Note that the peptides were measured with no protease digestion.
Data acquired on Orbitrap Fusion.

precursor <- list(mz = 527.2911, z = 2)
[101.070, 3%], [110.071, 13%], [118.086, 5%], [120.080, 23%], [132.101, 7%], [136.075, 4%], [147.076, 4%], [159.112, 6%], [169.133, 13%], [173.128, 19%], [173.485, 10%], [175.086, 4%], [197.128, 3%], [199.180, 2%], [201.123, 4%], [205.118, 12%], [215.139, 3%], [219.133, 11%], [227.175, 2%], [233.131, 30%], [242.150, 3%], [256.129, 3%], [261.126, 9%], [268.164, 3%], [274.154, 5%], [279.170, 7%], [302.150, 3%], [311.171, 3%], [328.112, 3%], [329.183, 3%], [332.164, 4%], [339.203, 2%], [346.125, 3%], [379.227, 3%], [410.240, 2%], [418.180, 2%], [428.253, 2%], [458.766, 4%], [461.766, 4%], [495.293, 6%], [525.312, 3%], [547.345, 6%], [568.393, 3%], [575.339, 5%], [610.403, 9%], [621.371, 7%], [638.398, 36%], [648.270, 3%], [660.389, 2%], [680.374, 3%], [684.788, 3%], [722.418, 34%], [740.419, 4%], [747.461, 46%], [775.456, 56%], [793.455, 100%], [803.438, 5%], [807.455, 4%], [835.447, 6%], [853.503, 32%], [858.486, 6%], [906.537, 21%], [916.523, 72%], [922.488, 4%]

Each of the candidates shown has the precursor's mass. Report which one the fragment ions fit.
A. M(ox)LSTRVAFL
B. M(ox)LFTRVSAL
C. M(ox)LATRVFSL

Answer: C
Matching b and y ions: 6 for A, 5 for B and 10 for C.

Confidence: confident
Identified fragments: {"120.080": "imm F", "132.101": "y1", "197.128": "b2-CH4SO", "201.123": "y2-H2O", "219.133": "y2", "233.131": "a2", "261.126": "b2", "268.164": "b3-CH4SO", "332.164": "b3", "495.293": "prec-CH4SO 2+", "621.371": "y5", "722.418": "y6", "793.455": "y7", "807.455": "a7", "835.447": "b7", "858.486": "b8-CH4SO", "906.537": "y8", "922.488": "b8"}
Another precursor seems to contribute: SLPRALHFL, 2+, precursor 527.31. Ions: y2 279.170, b5 525.312, b6 638.398, b7 775.456, y7 853.503